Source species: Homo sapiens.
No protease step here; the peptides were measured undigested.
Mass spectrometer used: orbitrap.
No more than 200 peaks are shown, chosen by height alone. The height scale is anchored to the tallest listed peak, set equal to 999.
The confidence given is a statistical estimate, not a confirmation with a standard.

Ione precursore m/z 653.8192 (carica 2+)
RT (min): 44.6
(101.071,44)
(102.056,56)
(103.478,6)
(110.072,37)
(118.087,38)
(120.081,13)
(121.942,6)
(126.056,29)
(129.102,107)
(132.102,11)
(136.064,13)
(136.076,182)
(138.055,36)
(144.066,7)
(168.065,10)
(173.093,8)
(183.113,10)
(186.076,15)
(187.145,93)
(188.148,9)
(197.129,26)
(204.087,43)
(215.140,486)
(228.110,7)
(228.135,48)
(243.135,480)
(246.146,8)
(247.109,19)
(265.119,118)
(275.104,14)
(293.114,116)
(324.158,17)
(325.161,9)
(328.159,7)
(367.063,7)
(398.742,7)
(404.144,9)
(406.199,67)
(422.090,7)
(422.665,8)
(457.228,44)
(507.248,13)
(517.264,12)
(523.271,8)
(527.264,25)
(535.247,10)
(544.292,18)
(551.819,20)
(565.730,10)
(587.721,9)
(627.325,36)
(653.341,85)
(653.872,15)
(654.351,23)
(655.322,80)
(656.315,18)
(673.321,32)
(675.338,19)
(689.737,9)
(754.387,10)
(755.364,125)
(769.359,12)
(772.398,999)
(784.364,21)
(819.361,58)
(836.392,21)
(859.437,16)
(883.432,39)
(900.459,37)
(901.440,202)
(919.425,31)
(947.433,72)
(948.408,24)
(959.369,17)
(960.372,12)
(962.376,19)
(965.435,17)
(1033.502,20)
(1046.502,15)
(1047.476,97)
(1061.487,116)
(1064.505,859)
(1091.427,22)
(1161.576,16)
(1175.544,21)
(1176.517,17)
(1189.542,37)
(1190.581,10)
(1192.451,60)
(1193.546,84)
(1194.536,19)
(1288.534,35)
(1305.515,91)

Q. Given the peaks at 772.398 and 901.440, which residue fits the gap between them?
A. The peaks are 129.042 apart, matching glutamate (E) with residue mass 129.043.

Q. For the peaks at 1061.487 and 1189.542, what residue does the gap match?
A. Gap: 128.055 | Match: glutamine (Q) | Residue mass: 128.059

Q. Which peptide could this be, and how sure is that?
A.
1. LEYEPRSGEQV, 99%

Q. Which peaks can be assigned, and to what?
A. 101.071 [immonium Q], 102.056 [immonium E], 118.087 [y1], 136.076 [immonium Y], 215.140 [a2], 228.135 [y2-H2O], 243.135 [b2], 246.146 [y2], 265.119 [internal EY-CO], 275.104 [internal EY-H2O], 293.114 [internal EY], 406.199 [b3], 655.322 [internal PRSGEQ], 675.338 [y6], 754.387 [y7-H2O], 755.364 [y7-NH3], 772.398 [y7], 883.432 [y8-H2O], 901.440 [y8], 1033.502 [a9], 1046.502 [y9-H2O], 1047.476 [y9-NH3], 1061.487 [b9], 1064.505 [y9], 1175.544 [y10-H2O], 1176.517 [y10-NH3], 1189.542 [b10], 1193.546 [y10]

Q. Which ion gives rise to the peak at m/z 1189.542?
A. The peak at m/z 1189.542 is the ion b10, which here means the first 10 residues (LEYEPRSGEQ), charge 1+.

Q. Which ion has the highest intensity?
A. m/z 772.398 is identified as y7, representing the last 7 residues (PRSGEQV), charge 1+.

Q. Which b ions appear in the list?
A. b2, b3, b9 and b10.

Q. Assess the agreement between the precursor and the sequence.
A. The m/z should be 653.8173 in theory, so the error is +2.9 ppm.